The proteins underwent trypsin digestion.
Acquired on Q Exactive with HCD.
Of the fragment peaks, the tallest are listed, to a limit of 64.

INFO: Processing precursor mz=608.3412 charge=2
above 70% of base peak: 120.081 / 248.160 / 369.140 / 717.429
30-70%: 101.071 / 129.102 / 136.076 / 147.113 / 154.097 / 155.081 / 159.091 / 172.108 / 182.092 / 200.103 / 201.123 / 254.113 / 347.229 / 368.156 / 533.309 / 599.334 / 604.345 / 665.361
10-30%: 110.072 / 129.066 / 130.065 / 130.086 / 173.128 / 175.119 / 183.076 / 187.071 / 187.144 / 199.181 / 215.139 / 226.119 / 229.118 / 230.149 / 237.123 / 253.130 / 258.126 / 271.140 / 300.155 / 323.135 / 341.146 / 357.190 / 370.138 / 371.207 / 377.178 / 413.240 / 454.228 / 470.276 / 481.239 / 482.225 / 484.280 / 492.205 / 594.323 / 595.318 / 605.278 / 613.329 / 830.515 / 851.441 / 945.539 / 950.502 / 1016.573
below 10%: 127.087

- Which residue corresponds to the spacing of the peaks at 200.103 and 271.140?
  Difference 71.037, in line with alanine (A) (residue mass 71.037).

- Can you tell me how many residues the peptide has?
  Length: 11 residues.

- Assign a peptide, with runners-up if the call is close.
  QAADIIAWVTK (prob. 0.99)

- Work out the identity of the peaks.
  147.113 = y1 | 248.160 = y2 | 347.229 = y3 | 533.309 = y4 | 604.345 = y5 | 717.429 = y6 | 830.515 = y7 | 945.539 = y8 | 1016.573 = y9 | 200.103 = b2 | 271.140 = b3 | 129.102 = y1-H2O | 130.086 = y1-NH3 | 230.149 = y2-H2O | 182.092 = b2-H2O | 183.076 = b2-NH3 | 253.130 = b3-H2O | 254.113 = b3-NH3 | 368.156 = b4-H2O | 369.140 = b4-NH3 | 481.239 = b5-H2O | 482.225 = b5-NH3 | 594.323 = b6-H2O | 665.361 = b7-H2O | 851.441 = b8-H2O | 950.502 = b9-H2O | 101.071 = a1 | 172.108 = a2 | 599.334 = parent-H2O 2+ | 173.128 = VT-CO internal | 187.071 = AD internal | 201.123 = VT internal | 229.118 = DI internal | 258.126 = AW internal | 300.155 = ADI internal | 357.190 = AWV internal | 371.207 = IAW internal | 413.240 = ADII internal | 470.276 = IAWV internal | 159.091 = imm W

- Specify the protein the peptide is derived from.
  Protein disulfide-isomerase (Pdi, P54399), residues 121 to 131.

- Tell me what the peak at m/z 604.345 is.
  m/z 604.345: y5, the last 5 residues (AWVTK), charge 1+.

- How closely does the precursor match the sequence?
  The m/z calculates to 608.3402, so the error is +1.6 ppm.

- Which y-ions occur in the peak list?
  y1, y2, y3, y4, y5, y6, y7, y8 and y9.